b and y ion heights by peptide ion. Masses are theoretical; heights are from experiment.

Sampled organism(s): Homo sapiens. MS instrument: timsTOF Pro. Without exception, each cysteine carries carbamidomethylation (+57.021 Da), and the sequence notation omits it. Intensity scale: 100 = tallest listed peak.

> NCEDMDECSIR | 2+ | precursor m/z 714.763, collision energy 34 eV
(275.0808,91) "b2"
(375.2350,70) "y3"
(519.1504,100) "b4"
(535.2657,62) "y4"
(664.3083,35) "y5"
(765.2178,60) "b6"
(779.3352,60) "y6"
(910.3757,85) "y7"
(1025.4027,7) "y8"
(1154.4452,42) "y9"

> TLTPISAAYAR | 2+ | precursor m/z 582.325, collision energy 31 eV
(215.1390,33) "b2"
(316.1867,27) "b3"
(480.2565,25) "y4"
(551.2936,30) "y5"
(638.3256,100) "y6"
(751.4097,41) "y7"
(848.4625,47) "y8"
(949.5101,10) "y9"

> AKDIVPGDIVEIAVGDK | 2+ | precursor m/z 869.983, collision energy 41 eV
(315.1663,54) "b3"
(319.1612,26) "y3"
(418.2296,19) "y4"
(428.2504,29) "b4"
(489.2668,14) "y5"
(527.3188,100) "b5"
(602.3508,15) "y6"
(624.3715,15) "b6"
(681.3930,11) "b7"
(731.3934,12) "y7"
(796.4199,16) "b8"
(830.4618,16) "y8"
(943.5459,17) "y9"
(1008.5724,19) "b10"
(1115.5942,16) "y11"
(1212.6471,72) "y12"
(1250.6991,18) "b12"
(1311.7155,22) "y13"
(1420.8046,11) "b14"
(1424.7996,11) "y14"

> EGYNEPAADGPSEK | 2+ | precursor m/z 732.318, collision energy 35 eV
(464.1776,53) "b4"
(517.2617,53) "y5"
(593.2202,74) "b5"
(632.2886,100) "y6"
(703.3257,91) "y7"
(761.3101,53) "b7"
(774.3629,72) "y8"
(871.4156,55) "y9"
(947.3741,31) "b9"
(1000.4582,36) "y10"